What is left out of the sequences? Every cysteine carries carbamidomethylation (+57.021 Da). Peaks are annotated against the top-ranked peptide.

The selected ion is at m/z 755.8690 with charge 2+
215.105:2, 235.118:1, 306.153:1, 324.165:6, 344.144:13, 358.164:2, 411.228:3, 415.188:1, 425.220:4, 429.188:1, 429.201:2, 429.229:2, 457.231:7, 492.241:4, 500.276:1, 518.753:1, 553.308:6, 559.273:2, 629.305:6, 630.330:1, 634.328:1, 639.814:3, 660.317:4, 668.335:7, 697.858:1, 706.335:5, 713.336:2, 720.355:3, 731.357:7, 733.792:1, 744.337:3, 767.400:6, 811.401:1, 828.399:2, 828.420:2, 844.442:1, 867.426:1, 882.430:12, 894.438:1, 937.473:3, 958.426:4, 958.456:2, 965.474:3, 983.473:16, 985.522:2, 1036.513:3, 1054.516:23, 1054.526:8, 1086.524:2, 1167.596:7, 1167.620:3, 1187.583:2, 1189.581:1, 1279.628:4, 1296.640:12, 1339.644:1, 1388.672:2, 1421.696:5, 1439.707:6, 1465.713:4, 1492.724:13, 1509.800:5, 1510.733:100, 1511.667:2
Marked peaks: 324.165 is y3 +PHA, 425.220 is y4 +T, 553.308 is y5 +K, 668.335 is y6 +D, 767.400 is y7 +V, 882.430 is y8 +D, 983.473 is y9 +T, 492.241 is y9++, 1054.516 is y10 +A, 1167.596 is y11 +I, 1296.640 is y12 +E, 706.335 is y13++ +D, 215.105 is b2 +VD, 344.144 is b3 +E, 457.231 is b4 +I, 629.305 is b6 +AT, 744.337 is b7 +D, 958.426 is b9 +VD, 1086.524 is b10 +K, 1187.583 is b11 +T, 1421.696 is b13 +PH, 306.153 is y3-H2O, 965.474 is y9-H2O, 1036.513 is y10-H2O, 518.753 is y10-H2O++, 1279.628 is y12-NH3, 639.814 is y12-H2O++, 1510.733 is p, 235.118 is internal PH
Suggested sequence: VDEIATDVDKTPHA
Confidence in the match: high
Formula: C64H103N17O25; Monoisotopic mass: 1509.7311 Da; Mass error: -5.1 ppm; Share of listed intensity explained: 74%; Taxon: Escherichia coli; Observed mass: 1509.723 Da; Peptide ends: one end was not made by the enzyme

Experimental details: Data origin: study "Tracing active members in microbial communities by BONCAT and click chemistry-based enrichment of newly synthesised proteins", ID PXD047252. Species in the dataset: Saccharomyces cerevisiae and Escherichia coli str. K-12 substr. W3110. Protein cleavage by trypsin. Measured on Bruker Daltonics timsTOF series.